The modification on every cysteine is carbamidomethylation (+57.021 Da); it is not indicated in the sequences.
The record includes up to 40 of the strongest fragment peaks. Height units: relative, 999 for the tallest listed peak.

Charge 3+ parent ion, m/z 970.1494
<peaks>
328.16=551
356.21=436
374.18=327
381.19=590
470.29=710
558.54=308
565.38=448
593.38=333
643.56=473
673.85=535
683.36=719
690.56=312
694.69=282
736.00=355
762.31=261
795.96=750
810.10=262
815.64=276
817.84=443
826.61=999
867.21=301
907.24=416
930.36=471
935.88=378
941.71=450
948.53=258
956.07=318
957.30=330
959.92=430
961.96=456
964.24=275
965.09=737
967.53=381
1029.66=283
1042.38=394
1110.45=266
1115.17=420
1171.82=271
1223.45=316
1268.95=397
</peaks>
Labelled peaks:
m/z 826.61: y8
m/z 795.96: y16++
m/z 470.29: y4
m/z 941.71: y9
m/z 1268.95: b27++
m/z 1042.38: b22++
m/z 374.18: b4
m/z 558.54: b6
m/z 1029.66: y21++
m/z 964.24: precursor-H2O+++
m/z 948.53: b10-H2O
ID: [+43.0058]-ATGTPSPVPDPALAPEPGTPADPTASPPTR (weak)

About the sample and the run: Source organism: Methylorubrum extorquens PA1. Sample details: strain: PA1; material: bacterial cells; setting: in planta (Arabidopsis thaliana phyllosphere). The proteins had been digested by trypsin. Acquisition details: instrument Orbitrap Fusion, fragmentation HCD. Fragments were measured at unit resolution, so match them within 0.5 m/z.